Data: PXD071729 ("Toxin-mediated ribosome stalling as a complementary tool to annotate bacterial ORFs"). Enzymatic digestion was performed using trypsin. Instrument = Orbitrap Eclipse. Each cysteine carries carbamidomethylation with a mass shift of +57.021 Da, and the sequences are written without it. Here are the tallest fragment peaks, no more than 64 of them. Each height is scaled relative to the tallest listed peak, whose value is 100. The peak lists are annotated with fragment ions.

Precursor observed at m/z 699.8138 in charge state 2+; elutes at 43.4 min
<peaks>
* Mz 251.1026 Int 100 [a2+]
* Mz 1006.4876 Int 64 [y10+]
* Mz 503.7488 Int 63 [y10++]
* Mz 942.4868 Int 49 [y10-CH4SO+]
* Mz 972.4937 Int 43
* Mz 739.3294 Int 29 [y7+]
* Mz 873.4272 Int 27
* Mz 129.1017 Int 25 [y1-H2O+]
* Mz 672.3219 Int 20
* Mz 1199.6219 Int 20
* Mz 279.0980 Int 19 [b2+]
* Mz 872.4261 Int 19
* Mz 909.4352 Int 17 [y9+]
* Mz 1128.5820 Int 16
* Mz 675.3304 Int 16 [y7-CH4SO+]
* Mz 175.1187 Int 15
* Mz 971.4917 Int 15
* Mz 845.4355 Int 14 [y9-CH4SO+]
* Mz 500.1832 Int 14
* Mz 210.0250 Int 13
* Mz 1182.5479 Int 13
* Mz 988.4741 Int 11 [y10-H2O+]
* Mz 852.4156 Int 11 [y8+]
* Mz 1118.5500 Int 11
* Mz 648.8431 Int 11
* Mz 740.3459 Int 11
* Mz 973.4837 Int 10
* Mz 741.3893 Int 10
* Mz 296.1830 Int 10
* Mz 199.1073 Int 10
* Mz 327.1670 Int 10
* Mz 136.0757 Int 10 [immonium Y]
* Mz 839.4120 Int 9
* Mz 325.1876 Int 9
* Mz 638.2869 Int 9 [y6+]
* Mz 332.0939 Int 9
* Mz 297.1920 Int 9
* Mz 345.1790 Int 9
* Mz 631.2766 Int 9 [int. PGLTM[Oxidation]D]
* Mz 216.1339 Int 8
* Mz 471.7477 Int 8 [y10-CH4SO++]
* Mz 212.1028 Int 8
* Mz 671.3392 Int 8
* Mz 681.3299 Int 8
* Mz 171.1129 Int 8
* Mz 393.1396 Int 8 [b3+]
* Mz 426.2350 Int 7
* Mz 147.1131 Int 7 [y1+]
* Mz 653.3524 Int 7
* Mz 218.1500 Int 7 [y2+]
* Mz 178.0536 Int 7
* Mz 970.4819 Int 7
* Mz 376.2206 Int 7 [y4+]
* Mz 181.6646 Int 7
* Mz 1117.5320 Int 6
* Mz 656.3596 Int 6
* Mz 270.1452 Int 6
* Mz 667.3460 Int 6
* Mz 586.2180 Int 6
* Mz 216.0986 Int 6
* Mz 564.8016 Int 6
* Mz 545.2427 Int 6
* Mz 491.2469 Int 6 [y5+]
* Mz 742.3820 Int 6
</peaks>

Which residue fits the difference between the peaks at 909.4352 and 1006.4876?
The residue matching the gap of 97.0524 is proline (P), residue mass 97.0528.

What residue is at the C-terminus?
Lysine, symbol K.

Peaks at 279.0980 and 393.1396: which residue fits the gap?
A gap of 114.0416 fits asparagine (N), residue mass 114.0429.

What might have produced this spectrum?
DYNPGLTM[Oxidation]DSAAK
Probability correct: 99%
Probably co-isolated: TPAGVVMSHQNVR [z=2] - 175.1187 y1+; 199.1073 b2+; 270.1452 b3+; 327.1670 b4+; 426.2350 b5+; 653.3524 y5+